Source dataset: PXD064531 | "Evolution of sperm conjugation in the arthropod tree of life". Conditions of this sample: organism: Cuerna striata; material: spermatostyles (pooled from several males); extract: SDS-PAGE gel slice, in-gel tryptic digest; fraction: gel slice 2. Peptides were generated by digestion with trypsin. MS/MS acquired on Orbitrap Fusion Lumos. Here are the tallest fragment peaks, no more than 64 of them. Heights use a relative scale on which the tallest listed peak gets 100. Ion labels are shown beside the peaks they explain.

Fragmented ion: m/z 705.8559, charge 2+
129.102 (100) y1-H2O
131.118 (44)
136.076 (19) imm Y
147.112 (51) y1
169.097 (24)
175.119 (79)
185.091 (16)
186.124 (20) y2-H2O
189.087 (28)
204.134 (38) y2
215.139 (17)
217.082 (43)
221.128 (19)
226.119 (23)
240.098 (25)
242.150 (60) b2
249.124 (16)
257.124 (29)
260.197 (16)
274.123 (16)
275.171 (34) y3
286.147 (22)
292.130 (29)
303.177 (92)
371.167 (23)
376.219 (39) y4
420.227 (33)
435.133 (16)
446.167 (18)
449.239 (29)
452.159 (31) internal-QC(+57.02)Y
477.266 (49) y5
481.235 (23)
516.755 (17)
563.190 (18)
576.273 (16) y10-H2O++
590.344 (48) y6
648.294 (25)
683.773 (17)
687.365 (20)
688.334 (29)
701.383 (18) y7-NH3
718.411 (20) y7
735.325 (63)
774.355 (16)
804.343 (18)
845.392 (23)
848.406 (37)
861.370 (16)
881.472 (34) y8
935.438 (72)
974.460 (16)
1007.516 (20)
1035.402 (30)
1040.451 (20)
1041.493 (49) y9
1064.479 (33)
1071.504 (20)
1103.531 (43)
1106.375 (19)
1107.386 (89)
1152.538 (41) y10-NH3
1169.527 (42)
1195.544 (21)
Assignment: LQQC(+57.02)YQLTTAGK (near certain, 99%)
Modified residues: carbamidomethylation on C4; Elemental formula: C60H99N17O20S; Monoisotopic mass: 1409.6973 Da; Mass error: -0.0 ppm; Explained intensity: 32%; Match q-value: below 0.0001; Protein: Coatomer subunit alpha (g.24766, A0A1B6F2D3); Position in protein: 1007-1018
Likely interfering peptide: SEMESLSQETDR [z=2] - y1 175.119, b2 217.082, y5 648.294, y6 735.325, y7 848.406, y8 935.438, y9 1064.479